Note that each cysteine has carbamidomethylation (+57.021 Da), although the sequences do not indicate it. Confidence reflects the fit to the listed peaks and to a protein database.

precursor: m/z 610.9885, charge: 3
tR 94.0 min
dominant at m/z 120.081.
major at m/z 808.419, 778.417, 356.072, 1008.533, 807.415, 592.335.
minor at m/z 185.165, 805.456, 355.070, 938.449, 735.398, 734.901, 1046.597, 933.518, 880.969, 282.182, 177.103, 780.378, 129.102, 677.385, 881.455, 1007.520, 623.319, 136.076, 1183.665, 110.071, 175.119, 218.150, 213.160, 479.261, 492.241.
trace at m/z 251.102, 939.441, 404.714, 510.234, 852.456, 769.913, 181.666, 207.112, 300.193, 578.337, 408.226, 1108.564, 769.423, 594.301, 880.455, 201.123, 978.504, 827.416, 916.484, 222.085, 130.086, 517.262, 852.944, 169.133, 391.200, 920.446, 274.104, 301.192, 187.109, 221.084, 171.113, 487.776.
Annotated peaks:
ion	m/z
imm(F)	120.081
y15²⁺	778.417
b16²⁺	807.415
y11²⁺	592.335
internal IV-CO	185.165
y8	805.456
y14²⁺ isotope	735.398
y14²⁺	734.901
y10	1046.597
y9	933.518
y1-H2O	129.102
y13²⁺	677.385
y11	1183.665
imm(H)	110.071
y2	218.150
internal IV	213.160
y4	479.261
y15-NH3²⁺	769.913
y5	578.337
y3	408.226
y15-H2O²⁺	769.423
y17²⁺	880.455
y2-NH3	201.123
y9-NH3	916.484
y1-NH3	130.086
y3-NH3	391.200
internal SDA	274.104
internal AV	171.113
Putative peptide: AGFSDAVHLQGGIVAW[Trp->Kynurenin]AK
Conf.: 90%
Could also be: none in contention
PTMs: oxidation to kynurenine on W16
Molecular formula: C83H127N23O24
Calculated monoisotopic mass: 1829.9424 Da
Mass error: +0.7 ppm
Protein match: Probable adenylyltransferase/sulfurtransferase MoeZ (moeZ, P9WMN7)
Position in protein: 366-383
Stretches of unproven order: G2-F3, A6-V7, G11-I13, A17-K18

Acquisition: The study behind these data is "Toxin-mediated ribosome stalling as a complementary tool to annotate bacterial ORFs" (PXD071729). Biological source: Mycobacterium tuberculosis H37Rv. Peptides were generated by digestion with trypsin. What were the spectra measured on? Orbitrap Eclipse.